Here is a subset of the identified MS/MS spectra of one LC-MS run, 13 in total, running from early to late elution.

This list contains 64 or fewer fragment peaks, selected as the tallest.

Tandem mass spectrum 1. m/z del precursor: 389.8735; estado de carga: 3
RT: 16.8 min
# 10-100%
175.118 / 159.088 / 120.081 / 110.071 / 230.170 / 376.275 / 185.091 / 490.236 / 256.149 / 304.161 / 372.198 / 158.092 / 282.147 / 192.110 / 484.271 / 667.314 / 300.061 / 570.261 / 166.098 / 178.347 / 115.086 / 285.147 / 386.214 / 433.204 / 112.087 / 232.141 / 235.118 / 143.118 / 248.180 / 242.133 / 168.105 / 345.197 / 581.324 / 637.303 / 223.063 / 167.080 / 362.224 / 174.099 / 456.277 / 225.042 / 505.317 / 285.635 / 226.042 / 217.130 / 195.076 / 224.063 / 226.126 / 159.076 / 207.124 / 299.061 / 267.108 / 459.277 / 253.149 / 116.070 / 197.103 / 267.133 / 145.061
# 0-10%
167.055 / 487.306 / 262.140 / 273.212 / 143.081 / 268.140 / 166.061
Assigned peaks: 175.12: y1, 304.16: y2, 433.20: y3, 570.26: y4, 285.64: y4++, 667.31: y5, 345.20: b1, 158.09: y1-NH3, 484.27: b2-NH3, 581.32: b3-NH3, 110.07: H immonium, 112.09: R-NH3 immonium, 230.17: intact tag
Call: [TMT6plex]-DRPHEER
Match confidence: almost certain
Chemical formula: C45[13C]4H79N16[15N]O16; Error: -0.7 ppm; Backbone bonds with an ion: 6 of 6; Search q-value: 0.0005; Neutral mass: 1166.599 Da; Order not fixed by the main ion series: none

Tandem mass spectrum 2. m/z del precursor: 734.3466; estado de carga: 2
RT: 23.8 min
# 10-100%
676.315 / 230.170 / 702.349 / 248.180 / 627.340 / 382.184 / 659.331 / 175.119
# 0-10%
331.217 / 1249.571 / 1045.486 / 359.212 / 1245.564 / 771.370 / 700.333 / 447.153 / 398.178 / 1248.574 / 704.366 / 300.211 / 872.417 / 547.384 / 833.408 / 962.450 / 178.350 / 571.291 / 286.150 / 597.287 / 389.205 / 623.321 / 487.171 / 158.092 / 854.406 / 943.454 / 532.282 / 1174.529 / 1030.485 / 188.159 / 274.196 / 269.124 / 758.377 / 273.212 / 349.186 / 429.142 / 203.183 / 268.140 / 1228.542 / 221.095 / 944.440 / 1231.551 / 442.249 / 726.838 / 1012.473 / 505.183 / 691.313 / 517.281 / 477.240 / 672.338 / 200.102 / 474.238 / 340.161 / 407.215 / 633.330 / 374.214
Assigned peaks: 175.12: y1, 374.21: y3, 532.28: y5, 633.33: y6, 704.37: y7, 833.41: y8, 962.45: y9, 359.21: b1, 158.09: y1-NH3, 286.15: y2-NH3, 944.44: y9-H2O, 1045.49: y10-CH4SO, 442.25: b2-CH4SO, 571.29: b3-CH4SO, 700.33: b4-CH4SO, 771.37: b5-CH4SO, 872.42: b6-CH4SO, 943.45: b7-CH4SO, 1030.49: b8-CH4SO, 331.22: a1, 702.35: precursor-CH4SO++, 230.17: intact tag
Call: [TMT6plex]-EM[Oxidation]EEATASAQR
Match confidence: highly likely
Chemical formula: C55[13C]4H99N16[15N]O24S; Error: -6.0 ppm; Backbone bonds with an ion: 8 of 10; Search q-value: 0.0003; Neutral mass: 1466.679 Da; Order not fixed by the main ion series: A7-S8, A9-Q10

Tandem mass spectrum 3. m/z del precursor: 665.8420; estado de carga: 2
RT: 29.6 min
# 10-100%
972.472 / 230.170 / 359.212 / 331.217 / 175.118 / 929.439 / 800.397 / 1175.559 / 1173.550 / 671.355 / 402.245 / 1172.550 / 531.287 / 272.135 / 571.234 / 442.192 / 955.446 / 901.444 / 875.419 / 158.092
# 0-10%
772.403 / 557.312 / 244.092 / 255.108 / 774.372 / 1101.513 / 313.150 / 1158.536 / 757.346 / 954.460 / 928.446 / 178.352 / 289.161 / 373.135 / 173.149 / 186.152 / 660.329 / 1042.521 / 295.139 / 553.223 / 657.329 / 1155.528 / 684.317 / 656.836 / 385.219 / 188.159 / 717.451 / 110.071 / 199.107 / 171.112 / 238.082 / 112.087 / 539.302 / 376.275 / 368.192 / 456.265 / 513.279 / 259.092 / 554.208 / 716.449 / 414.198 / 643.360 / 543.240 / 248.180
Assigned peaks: 175.12: y1, 289.16: y2, 402.25: y3, 531.29: y4, 660.33: y5, 774.37: y6, 875.42: y7, 972.47: y8, 359.21: b1, 456.27: b2, 557.31: b3, 671.36: b4, 800.40: b5, 929.44: b6, 1042.52: b7, 158.09: y1-NH3, 272.14: y2-NH3, 385.22: y3-NH3, 513.28: y4-H2O, 757.35: y6-NH3, 954.46: y8-H2O, 955.45: y8-NH3, 539.30: b3-H2O, 331.22: a1, 643.36: a4, 772.40: a5, 901.44: a6, 656.84: precursor-H2O++, 657.33: precursor-NH3++, 171.11: int PT-CO, 199.11: int PT, 244.09: int NE, 259.09: int EE, 295.14: int PTN-H2O, 313.15: int PTN, 373.14: int NEE, 442.19: int PTNE, 571.23: int PTNEE, 684.32: int PTNEEL, 112.09: R-NH3 immonium, 230.17: intact tag
Call: [TMT6plex]-EPTNEELNR
Match confidence: almost certain
Chemical formula: C52[13C]4H92N15[15N]O21; Error: -2.5 ppm; Backbone bonds with an ion: 8 of 8; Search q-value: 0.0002; Neutral mass: 1329.669 Da; Order not fixed by the main ion series: none

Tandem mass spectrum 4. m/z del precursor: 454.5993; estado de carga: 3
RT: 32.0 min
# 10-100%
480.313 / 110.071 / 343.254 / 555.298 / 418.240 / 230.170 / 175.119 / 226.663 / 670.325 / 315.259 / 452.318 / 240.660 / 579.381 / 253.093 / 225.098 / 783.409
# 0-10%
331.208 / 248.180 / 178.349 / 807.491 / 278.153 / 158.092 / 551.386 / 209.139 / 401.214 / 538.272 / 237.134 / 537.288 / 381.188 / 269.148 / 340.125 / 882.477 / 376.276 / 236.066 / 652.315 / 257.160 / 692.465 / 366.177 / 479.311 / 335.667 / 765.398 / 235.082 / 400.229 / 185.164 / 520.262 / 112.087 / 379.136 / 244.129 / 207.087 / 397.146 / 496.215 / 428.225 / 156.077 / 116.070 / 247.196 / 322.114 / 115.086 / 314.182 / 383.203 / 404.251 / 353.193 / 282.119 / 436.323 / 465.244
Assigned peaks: 175.12: y1, 331.21: y3, 418.24: y4, 555.30: y5, 278.15: y5++, 670.33: y6, 335.67: y6++, 783.41: y7, 882.48: y8, 343.25: b1, 480.31: b2, 240.66: b2++, 579.38: b3, 692.47: b4, 807.49: b5, 404.25: b5++, 158.09: y1-NH3, 257.16: y2-NH3, 314.18: y3-NH3, 400.23: y4-H2O, 401.21: y4-NH3, 537.29: y5-H2O, 538.27: y5-NH3, 269.15: y5-H2O++, 652.32: y6-H2O, 765.40: y7-H2O, 383.20: y7-H2O++, 315.26: a1, 452.32: a2, 551.39: a3, 207.09: int HS-H2O, 209.14: int HV-CO, 225.10: int HS, 237.13: int HV, 244.13: int SGV, 253.09: int DH, 282.12: int HSG, 322.11: int DHS-H2O, 340.13: int DHS, 366.18: int IDH, 381.19: int HSGV, 397.15: int DHSG, 465.24: int HVID, 110.07: H immonium, 112.09: R-NH3 immonium, 230.17: intact tag
Call: [TMT6plex]-IHVIDHSGVR
Match confidence: almost certain
Chemical formula: C57[13C]4H101N18[15N]O16; Error: -1.3 ppm; Backbone bonds with an ion: 8 of 9; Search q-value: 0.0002; Neutral mass: 1360.776 Da; Order not fixed by the main ion series: G8-V9

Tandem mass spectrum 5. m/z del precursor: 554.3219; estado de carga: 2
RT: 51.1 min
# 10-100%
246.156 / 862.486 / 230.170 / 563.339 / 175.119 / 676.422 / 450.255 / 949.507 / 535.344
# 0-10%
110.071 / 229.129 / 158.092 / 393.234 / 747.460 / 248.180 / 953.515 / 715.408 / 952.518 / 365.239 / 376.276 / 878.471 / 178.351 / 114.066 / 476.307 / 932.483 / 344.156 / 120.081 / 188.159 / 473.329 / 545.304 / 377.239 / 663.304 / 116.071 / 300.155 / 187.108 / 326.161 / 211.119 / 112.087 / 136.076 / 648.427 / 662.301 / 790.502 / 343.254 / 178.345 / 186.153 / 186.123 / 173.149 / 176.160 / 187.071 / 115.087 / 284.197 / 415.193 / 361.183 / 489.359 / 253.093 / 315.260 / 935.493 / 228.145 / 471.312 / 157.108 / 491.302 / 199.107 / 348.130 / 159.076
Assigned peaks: 175.12: y1, 246.16: y2, 361.18: y3, 545.30: y5, 715.41: y7, 393.23: b1, 450.26: b2, 563.34: b3, 676.42: b4, 747.46: b5, 862.49: b6, 157.11: y1-H2O, 158.09: y1-NH3, 228.15: y2-H2O, 229.13: y2-NH3, 344.16: y3-NH3, 415.19: y4-NH3, 365.24: a1, 535.34: a3, 648.43: a4, 159.08: int AD-CO, 187.07: int AD, 284.20: int GIL, 300.16: int LAD, 112.09: R-NH3 immonium, 136.08: Y immonium, 230.17: intact tag
Call: [TMT6plex]-YGILADAR
Match confidence: almost certain
Chemical formula: C47[13C]4H83N12[15N]O14; Error: +0.5 ppm; Backbone bonds with an ion: 7 of 7; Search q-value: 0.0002; Neutral mass: 1106.629 Da; Order not fixed by the main ion series: none

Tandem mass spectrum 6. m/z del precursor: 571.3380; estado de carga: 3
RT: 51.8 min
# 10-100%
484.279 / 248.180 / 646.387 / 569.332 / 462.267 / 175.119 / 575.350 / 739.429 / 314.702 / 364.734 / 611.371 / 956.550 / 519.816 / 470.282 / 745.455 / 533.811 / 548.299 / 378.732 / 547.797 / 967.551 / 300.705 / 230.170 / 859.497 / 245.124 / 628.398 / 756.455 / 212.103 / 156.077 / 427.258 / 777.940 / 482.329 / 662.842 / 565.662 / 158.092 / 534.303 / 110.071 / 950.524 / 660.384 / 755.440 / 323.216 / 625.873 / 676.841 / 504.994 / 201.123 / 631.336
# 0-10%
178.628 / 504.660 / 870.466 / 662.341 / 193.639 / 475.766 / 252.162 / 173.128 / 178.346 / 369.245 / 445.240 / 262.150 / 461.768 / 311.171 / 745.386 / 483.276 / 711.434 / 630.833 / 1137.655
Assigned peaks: 175.12: y1, 262.15: y2, 462.27: y4, 575.35: y5, 646.39: y6, 745.46: y7, 859.50: y8, 956.55: y9, 193.64: b1++, 628.40: b3, 314.70: b3++, 756.46: b4, 378.73: b4++, 427.26: b5++, 967.55: b6, 484.28: b6++, 533.81: b7++, 1137.66: b8, 569.33: b8++, 625.87: b9++, 158.09: y1-NH3, 245.12: y2-NH3, 445.24: y4-NH3, 482.33: b2-NH3, 611.37: b3-NH3, 739.43: b4-NH3, 950.52: b6-NH3, 475.77: b6-NH3++, 660.38: b10-H2O++, 565.66: precursor-NH3+++, 173.13: int IS-CO, 201.12: int IS, 212.10: int PN, 311.17: int PNV, 230.17: intact tag
Call: [TMT6plex]-RLEQPNVAISLSR
Match confidence: almost certain
Chemical formula: C71[13C]4H131N22[15N]O22; Error: -1.3 ppm; Backbone bonds with an ion: 10 of 12; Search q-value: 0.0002; Neutral mass: 1710.992 Da; Order not fixed by the main ion series: L2-E3, S10-L11

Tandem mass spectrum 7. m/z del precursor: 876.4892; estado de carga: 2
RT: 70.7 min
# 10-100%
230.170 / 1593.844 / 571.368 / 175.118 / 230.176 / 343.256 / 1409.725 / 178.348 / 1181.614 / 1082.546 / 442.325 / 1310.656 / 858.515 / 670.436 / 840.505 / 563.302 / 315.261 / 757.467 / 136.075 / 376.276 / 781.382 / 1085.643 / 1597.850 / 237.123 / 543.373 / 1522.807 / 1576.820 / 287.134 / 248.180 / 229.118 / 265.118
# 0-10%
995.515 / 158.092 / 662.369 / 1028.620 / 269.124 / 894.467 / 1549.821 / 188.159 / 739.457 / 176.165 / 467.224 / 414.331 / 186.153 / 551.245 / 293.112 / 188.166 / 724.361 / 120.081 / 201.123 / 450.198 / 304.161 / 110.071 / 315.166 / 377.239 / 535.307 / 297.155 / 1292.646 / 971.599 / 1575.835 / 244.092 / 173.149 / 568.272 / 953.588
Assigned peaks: 175.12: y1, 304.16: y2, 467.22: y3, 568.27: y4, 724.36: y6, 781.38: y7, 894.47: y8, 995.52: y9, 1082.55: y10, 1181.61: y11, 1310.66: y12, 1409.73: y13, 343.26: b1, 442.33: b2, 571.37: b3, 670.44: b4, 757.47: b5, 858.52: b6, 971.60: b7, 1028.62: b8, 1085.64: b9, 158.09: y1-NH3, 287.13: y2-NH3, 450.20: y3-NH3, 551.25: y4-NH3, 1292.65: y12-H2O, 739.46: b5-H2O, 840.51: b6-H2O, 953.59: b7-H2O, 315.26: a1, 414.33: a2, 543.37: a3, 201.12: int VT, 229.12: int VE, 237.12: int TY-CO, 265.12: int TY, 293.11: int YE, 315.17: int GGVT, 136.08: Y immonium, 230.17: intact tag
Call: [TMT6plex]-LVEVSTIGGVTYER
Match confidence: almost certain
Chemical formula: C75[13C]4H131N18[15N]O25; Error: -1.7 ppm; Backbone bonds with an ion: 13 of 13; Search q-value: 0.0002; Neutral mass: 1750.964 Da; Order not fixed by the main ion series: none

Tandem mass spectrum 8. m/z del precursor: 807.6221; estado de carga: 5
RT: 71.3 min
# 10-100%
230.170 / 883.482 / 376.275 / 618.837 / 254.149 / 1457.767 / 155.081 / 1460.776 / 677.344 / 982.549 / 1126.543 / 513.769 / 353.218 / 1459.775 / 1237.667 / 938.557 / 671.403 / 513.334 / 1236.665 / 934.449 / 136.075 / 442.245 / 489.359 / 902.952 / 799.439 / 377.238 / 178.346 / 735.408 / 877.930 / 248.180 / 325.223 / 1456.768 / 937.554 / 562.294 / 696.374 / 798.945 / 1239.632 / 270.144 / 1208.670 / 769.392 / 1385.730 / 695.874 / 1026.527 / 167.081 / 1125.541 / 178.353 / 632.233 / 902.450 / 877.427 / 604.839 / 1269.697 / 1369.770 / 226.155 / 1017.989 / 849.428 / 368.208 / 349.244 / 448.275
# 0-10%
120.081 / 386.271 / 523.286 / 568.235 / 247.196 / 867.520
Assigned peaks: 376.28: y1, 513.33: y2, 671.40: y4, 883.48: y6, 442.25: y6++, 982.55: y7, 1269.70: y10, 386.27: b1, 735.41: b4, 368.21: b4++, 1026.53: b6, 513.77: b6++, 562.29: b7++, 1236.67: b8, 618.84: b8++, 695.87: b10++, 769.39: b11++, 877.43: b13++, 934.45: b14++, 1208.67: a8, 254.15: int VPG, 353.22: int VPGV, 632.23: int PGM[Oxidation]SEN, 136.08: Y immonium, 230.17: intact tag, 696.37: b10++ isotope, 877.93: b13++ isotope, 1237.67: b8 isotope
Call: [TMT6plex]-RPHDYQPLPGM[Oxidation]SENPSVYVPGVVSTVVPDSAHK[TMT6plex]
Match confidence: highly likely
Chemical formula: C174[13C]8H283N45[15N]2O54S; Error: -0.8 ppm; Backbone bonds with an ion: 15 of 32; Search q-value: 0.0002; Neutral mass: 4033.074 Da; Order not fixed by the main ion series: P2-D4, Y5-Q6, P9-G10, S12-E13, P15-V23, S24-V26, P28-D29, S30-A31

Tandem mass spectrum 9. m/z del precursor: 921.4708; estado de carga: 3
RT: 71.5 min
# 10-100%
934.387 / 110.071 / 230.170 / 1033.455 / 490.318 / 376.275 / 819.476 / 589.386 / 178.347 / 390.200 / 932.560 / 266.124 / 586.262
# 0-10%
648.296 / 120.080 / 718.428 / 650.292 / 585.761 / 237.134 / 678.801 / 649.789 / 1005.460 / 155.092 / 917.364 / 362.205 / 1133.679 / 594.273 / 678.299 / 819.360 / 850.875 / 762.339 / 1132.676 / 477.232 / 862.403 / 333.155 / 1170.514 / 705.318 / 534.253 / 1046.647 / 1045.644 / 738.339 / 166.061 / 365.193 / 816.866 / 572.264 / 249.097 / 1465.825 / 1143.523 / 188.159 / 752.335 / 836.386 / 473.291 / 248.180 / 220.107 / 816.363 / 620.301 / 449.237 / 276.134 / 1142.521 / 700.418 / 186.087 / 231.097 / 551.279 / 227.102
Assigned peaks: 376.28: y1, 490.32: y2, 589.39: y3, 718.43: y4, 819.48: y5, 932.56: y6, 1045.64: y7, 1132.68: y8, 390.20: b1, 477.23: b2, 534.25: b3, 648.30: b4, 705.32: b5, 762.34: b6, 819.36: b7, 934.39: b8, 1033.46: b9, 1170.51: b10, 585.76: b10++, 649.79: b11++, 678.30: b12++, 473.29: y2-NH3, 700.42: y4-H2O, 917.36: b8-NH3, 850.88: b15-NH3++, 362.21: a1, 449.24: a2, 620.30: a4, 1005.46: a9, 1142.52: a10, 186.09: int QG, 231.10: int TE, 237.13: int VH, 266.12: int HQ, 276.13: int FQ, 333.16: int QGF, 365.19: int VHQ, 110.07: H immonium, 120.08: F immonium, 230.17: intact tag, 586.26: b10++ isotope, 650.29: b11++ isotope, 678.80: b12++ isotope, 1046.65: y7 isotope, 1133.68: y8 isotope, 1143.52: a10 isotope
Call: [TMT6plex]-C[Carbamidomethyl]SGNGGGDVHQGFQSLLTEVNK[TMT6plex]
Match confidence: almost certain
Chemical formula: C111[13C]8H190N32[15N]2O39S; Error: +1.7 ppm; Backbone bonds with an ion: 20 of 21; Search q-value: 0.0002; Neutral mass: 2761.391 Da; Order not fixed by the main ion series: F13-Q14

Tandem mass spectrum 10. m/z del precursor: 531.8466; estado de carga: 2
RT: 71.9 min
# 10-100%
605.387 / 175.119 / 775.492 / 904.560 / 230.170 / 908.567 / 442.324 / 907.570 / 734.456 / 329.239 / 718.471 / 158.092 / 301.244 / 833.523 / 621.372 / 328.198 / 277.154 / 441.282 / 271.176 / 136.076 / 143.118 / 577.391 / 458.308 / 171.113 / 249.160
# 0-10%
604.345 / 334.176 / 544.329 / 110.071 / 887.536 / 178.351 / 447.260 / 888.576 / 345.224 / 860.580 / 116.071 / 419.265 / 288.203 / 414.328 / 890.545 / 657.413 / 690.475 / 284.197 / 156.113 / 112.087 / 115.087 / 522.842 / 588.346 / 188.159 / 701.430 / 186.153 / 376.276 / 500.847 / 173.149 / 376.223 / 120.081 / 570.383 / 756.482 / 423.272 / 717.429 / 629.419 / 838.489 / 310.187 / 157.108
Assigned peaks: 175.12: y1, 288.20: y2, 345.22: y3, 458.31: y4, 621.37: y5, 734.46: y6, 329.24: b1, 442.32: b2, 605.39: b3, 718.47: b4, 775.49: b5, 888.58: b6, 157.11: y1-H2O, 158.09: y1-NH3, 271.18: y2-NH3, 328.20: y3-NH3, 441.28: y4-NH3, 604.35: y5-NH3, 717.43: y6-NH3, 301.24: a1, 414.33: a2, 577.39: a3, 690.48: a4, 860.58: a6, 522.84: precursor-H2O++, 143.12: int LG-CO, 171.11: int LG, 249.16: int IY-CO, 277.15: int IY, 284.20: int LGL, 334.18: int YLG, 447.26: int IYLG, 112.09: R-NH3 immonium, 136.08: Y immonium, 230.17: intact tag
Call: [TMT6plex]-VIYLGLR
Match confidence: almost certain
Chemical formula: C48[13C]4H88N11[15N]O11; Error: -1.3 ppm; Backbone bonds with an ion: 6 of 6; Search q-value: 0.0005; Neutral mass: 1061.679 Da; Order not fixed by the main ion series: none

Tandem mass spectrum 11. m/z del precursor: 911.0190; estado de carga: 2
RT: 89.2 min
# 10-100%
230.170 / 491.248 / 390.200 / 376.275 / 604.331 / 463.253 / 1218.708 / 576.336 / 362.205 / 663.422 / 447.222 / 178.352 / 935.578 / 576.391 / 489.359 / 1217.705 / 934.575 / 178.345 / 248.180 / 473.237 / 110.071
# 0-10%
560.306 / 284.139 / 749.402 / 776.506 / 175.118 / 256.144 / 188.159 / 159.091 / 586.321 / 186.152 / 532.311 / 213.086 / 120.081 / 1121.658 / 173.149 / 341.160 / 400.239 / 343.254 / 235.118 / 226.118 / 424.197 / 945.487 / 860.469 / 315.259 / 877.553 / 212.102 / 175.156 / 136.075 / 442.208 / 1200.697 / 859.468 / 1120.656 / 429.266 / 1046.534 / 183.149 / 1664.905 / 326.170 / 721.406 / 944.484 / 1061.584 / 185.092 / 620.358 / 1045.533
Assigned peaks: 376.28: y1, 489.36: y2, 576.39: y3, 663.42: y4, 776.51: y5, 877.55: y6, 934.58: y7, 1120.66: y8, 1217.71: y9, 390.20: b1, 491.25: b2, 604.33: b3, 944.48: b6, 1045.53: b7, 473.24: b2-H2O, 586.32: b3-H2O, 362.21: a1, 463.25: a2, 576.34: a3, 256.14: int PW-CO, 284.14: int PW, 341.16: int PWG, 442.21: int PWGT, 159.09: W immonium, 230.17: intact tag, 1046.53: b7 isotope
Call: [TMT6plex]-C[Carbamidomethyl]TLPWGTLSSLK[TMT6plex]
Match confidence: almost certain
Chemical formula: C77[13C]8H139N17[15N]2O22S; Error: -2.1 ppm; Backbone bonds with an ion: 11 of 11; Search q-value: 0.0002; Neutral mass: 1820.023 Da; Order not fixed by the main ion series: none

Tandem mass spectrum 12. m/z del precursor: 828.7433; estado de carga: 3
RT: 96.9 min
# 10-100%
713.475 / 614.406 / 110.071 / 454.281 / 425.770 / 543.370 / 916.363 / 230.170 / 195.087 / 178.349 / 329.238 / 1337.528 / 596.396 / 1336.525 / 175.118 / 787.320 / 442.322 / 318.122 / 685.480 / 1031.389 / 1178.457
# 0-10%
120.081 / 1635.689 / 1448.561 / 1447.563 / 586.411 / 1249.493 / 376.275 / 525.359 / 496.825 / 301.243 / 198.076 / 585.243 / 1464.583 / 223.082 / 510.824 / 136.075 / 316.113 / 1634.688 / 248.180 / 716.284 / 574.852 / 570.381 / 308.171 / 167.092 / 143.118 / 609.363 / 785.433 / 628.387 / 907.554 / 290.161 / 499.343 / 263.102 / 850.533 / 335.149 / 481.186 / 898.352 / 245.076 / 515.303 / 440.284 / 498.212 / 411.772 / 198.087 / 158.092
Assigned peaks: 175.12: y1, 335.15: y2, 498.21: y3, 585.24: y4, 716.28: y5, 787.32: y6, 916.36: y7, 1031.39: y8, 1178.46: y9, 1249.49: y10, 1336.53: y11, 1464.58: y12, 1634.69: y14, 329.24: b1, 442.32: b2, 543.37: b3, 614.41: b4, 713.48: b5, 850.53: b6, 425.77: b6++, 907.55: b7, 454.28: b7++, 510.82: b8++, 574.85: b9++, 158.09: y1-NH3, 318.12: y2-NH3, 481.19: y3-NH3, 898.35: y7-H2O, 1447.56: y12-NH3, 525.36: b3-H2O, 596.40: b4-H2O, 609.36: b10-H2O++, 301.24: a1, 586.41: a4, 685.48: a5, 167.09: int HG-CO, 195.09: int HG, 245.08: int DE, 263.10: int FD, 308.17: int AVH, 316.11: int DEA, 110.07: H immonium, 120.08: F immonium, 136.08: Y immonium, 230.17: intact tag, 1337.53: y11 isotope, 1448.56: y12-NH3 isotope, 1635.69: y14 isotope
Call: [TMT6plex]-VLTAVHGIQSAFDEAMSYC[Carbamidomethyl]R
Match confidence: almost certain
Chemical formula: C105[13C]4H171N28[15N]O33S2; Error: -2.4 ppm; Backbone bonds with an ion: 19 of 19; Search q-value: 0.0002; Neutral mass: 2483.208 Da; Order not fixed by the main ion series: none

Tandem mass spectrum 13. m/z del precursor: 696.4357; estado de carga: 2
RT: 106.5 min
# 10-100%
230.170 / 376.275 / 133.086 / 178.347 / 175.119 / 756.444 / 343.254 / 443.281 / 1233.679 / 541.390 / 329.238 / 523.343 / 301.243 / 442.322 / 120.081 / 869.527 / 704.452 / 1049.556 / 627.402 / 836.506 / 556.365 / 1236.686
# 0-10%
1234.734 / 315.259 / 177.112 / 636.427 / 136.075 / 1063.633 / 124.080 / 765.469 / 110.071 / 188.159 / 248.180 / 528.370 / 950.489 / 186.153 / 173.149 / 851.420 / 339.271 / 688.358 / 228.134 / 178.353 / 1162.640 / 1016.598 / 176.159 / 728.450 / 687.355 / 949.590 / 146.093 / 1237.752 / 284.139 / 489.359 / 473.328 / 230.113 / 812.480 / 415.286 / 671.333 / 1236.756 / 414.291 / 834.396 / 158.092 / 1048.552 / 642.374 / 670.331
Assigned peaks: 376.28: y1, 523.34: y2, 636.43: y3, 765.47: y4, 836.51: y5, 949.59: y6, 1063.63: y7, 329.24: b1, 443.28: b2, 556.37: b3, 627.40: b4, 756.44: b5, 869.53: b6, 1016.60: b7, 301.24: a1, 415.29: a2, 528.37: a3, 728.45: a5, 120.08: F immonium, 230.17: intact tag
Call: [TMT6plex]-VNLAELFK[TMT6plex]
Match confidence: almost certain
Chemical formula: C60[13C]8H112N12[15N]2O16; Error: -1.5 ppm; Backbone bonds with an ion: 7 of 7; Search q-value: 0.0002; Neutral mass: 1390.857 Da; Order not fixed by the main ion series: none

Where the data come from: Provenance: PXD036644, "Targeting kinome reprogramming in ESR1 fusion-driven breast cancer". The study covers Homo sapiens and Mus musculus. Sample details: material: patient-derived xenograft tumor; clinical group: ER-positive breast cancer; fraction: 04. Peptides were produced with trypsin as the protease. The fragmentation method was HCD, and the measurements were made on LTQ Orbitrap.